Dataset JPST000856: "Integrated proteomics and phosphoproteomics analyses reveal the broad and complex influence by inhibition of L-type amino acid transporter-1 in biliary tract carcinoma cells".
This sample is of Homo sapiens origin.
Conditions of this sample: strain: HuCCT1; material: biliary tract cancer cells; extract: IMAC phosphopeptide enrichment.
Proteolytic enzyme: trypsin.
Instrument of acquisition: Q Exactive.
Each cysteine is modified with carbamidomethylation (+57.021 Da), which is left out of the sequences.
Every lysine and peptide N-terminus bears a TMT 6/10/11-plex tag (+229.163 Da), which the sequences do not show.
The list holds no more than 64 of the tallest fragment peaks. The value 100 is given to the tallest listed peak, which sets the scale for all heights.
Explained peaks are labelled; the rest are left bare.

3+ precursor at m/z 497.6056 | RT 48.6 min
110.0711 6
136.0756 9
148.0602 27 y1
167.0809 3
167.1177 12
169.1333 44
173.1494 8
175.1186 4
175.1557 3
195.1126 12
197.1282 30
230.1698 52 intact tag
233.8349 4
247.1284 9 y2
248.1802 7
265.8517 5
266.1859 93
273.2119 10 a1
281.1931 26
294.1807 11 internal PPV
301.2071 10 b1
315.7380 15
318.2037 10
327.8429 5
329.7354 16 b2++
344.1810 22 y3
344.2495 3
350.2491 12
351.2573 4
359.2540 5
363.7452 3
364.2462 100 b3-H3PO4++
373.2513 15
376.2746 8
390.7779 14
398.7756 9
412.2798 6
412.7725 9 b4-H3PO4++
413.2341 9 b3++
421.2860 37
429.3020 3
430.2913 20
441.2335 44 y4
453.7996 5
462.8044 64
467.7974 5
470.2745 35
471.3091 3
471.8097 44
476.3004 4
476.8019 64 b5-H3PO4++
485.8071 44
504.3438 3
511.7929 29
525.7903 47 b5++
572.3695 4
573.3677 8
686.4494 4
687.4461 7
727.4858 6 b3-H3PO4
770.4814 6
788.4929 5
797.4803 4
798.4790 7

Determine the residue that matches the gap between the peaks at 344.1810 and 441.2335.
Peak-to-peak difference 97.0525; matches proline (P), residue mass 97.0528.

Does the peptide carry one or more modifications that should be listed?
Yes, it carries phosphorylation on S3.

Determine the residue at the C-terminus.
Glutamate (E)

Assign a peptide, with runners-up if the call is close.
AKS[Phospho]PQPPVE
ID confidence: near certain, 99%

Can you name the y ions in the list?
y1, y2, y3 and y4.

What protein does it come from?
Heterogeneous nuclear ribonucleoprotein U (HNRNPU, Q00839), residues 269 to 277.

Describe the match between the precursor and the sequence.
Calculated m/z 497.6055 implies an error of +0.2 ppm.